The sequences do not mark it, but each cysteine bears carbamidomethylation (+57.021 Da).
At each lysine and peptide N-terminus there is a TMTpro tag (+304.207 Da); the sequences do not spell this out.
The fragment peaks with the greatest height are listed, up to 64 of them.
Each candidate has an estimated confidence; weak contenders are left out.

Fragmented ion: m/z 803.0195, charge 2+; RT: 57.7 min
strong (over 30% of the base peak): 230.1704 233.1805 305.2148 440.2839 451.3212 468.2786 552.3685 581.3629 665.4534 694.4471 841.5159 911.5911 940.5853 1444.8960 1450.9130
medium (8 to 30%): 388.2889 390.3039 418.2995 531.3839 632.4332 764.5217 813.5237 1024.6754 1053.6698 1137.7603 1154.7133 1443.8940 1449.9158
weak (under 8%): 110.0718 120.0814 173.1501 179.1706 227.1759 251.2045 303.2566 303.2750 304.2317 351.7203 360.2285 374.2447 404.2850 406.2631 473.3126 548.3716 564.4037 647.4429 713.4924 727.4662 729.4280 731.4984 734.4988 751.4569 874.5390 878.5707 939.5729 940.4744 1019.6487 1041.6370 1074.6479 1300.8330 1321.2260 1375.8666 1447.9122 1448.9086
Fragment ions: {"b2": 581.3629, "b1": 468.2786, "b3": 694.4471, "b4": 841.5159, "y1": 451.3212, "b5": 940.5853, "y3": 665.4534, "y2": 552.3685, "y5": 911.5911, "whole tag": 305.2148, "a1": 440.2839, "y4": 764.5217, "b6": 1053.6698, "y7": 1137.7603, "b7": 1154.7133, "y6": 1024.6754, "a4": 813.5237, "imm. F": 120.0814, "int LIFV": 473.3126, "int IFV": 360.2285, "int LIF": 374.2447, "int LI": 227.1759, "y3-H2O": 647.4429}
Call: YLIFVLTK
ID confidence: very high, 99%
Not ruled out: none found
PTMs: only the fixed ones
Precursor error: +2.9 ppm
Matched intensity: 68%
Bonds covered: 7 of 7
Protein match: Transportin-1 (TNPO1, Q92973)
Taxon: Homo sapiens
Precursor neutral mass: 1604.024 Da
Specificity: one end was not made by the enzyme
Order not shown by the fragments: none

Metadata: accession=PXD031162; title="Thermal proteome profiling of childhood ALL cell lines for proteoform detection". The sample is from Homo sapiens. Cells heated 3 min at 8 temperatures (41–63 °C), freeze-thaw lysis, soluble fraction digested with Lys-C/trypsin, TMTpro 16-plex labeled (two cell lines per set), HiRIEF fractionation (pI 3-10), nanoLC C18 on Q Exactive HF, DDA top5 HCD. The sample: material: cells; health: childhood B cell precursor acute lymphoblastic leukemia; extract: soluble protein after heat treatment; fraction: 56. Digestion: trypsin. For these measurements the instrument was Q Exactive HF and fragmentation was done by HCD.